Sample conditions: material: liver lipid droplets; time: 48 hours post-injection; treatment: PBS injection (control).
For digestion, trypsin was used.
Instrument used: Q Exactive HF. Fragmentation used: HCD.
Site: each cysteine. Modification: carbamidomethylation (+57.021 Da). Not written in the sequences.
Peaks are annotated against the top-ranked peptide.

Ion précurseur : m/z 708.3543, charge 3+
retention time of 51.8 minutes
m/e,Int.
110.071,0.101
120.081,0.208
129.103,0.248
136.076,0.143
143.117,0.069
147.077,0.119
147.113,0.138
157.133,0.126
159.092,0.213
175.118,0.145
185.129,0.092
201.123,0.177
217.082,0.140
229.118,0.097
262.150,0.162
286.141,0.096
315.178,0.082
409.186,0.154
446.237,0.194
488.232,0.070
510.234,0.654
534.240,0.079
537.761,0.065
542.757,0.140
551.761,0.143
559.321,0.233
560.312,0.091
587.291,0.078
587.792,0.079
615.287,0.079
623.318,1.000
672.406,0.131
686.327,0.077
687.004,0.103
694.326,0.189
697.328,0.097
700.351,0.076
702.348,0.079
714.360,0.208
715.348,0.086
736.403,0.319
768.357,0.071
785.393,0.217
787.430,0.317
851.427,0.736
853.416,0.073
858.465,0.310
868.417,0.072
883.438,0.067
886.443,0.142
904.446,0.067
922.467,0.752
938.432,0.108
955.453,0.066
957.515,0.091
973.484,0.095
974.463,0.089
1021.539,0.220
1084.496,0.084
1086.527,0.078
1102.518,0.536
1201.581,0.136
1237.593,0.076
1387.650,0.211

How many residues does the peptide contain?
19 residues long.

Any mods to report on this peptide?
Yep: oxidation on M17.

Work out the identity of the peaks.
* 159.092 = immonium W
* 175.118 = y1
* 201.123 = int. EV-CO
* 217.082 = int. SE
* 229.118 = int. EV
* 262.150 = y2
* 286.141 = int. VAD
* 315.178 = b2
* 409.186 = y3
* 446.237 = y4-CH4SO
* 510.234 = y4
* 542.757 = b10-H2O++
* 551.761 = b10++
* 559.321 = y5-CH4SO
* 587.291 = a5
* 615.287 = b5
* 623.318 = y5
* 672.406 = y6-CH4SO
* 694.326 = b13++
* 697.328 = b6-NH3
* 702.348 = parent-H2O+++
* 714.360 = b6
* 736.403 = y6
* 768.357 = b7-NH3
* 785.393 = b7
* 787.430 = y7-CH4SO
* 851.427 = y7
* 858.465 = y8-CH4SO
* 886.443 = b8
* 904.446 = y8-H2O
* 922.467 = y8
* 955.453 = b9-H2O
* 973.484 = b9
* 1021.539 = y9
* 1084.496 = b10-H2O
* 1102.518 = b10
* 1201.581 = b11
* 1387.650 = b13

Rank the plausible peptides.
  WKGENVATSEVADILTM(ox)SR: very likely, 95%
  KWGENVATSEVADILTM(ox)SR: long shot, 5%
Two adjacent residues could be the other way round.

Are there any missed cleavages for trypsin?
Number missed: 1, directly after K2.